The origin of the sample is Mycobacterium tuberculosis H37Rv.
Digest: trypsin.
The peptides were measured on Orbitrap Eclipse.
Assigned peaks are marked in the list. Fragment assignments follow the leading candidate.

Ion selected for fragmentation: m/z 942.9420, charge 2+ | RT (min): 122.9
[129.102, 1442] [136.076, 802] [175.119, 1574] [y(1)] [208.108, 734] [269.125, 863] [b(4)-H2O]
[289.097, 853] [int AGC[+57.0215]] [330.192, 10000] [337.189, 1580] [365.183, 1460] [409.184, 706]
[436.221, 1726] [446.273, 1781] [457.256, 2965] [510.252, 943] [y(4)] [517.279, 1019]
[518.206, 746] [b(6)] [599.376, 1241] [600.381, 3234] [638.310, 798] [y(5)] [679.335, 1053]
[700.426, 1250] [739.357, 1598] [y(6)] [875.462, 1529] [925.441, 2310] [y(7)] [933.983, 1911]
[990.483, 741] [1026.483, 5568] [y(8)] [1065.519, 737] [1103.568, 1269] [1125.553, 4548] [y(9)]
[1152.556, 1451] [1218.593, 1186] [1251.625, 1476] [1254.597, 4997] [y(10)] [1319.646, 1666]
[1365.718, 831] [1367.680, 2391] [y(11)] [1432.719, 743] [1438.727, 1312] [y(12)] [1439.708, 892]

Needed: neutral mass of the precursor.
1883.869 Da = 2 × (m/z − 1.00728).

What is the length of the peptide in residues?
Residues: 17.

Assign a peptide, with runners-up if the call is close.
SAAGC[+57.0215]ALEVTWTQFGMR
Estimated probability: 0.99

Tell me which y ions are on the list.
y1, y4, y5, y6, y7, y8, y9, y10, y11 and y12.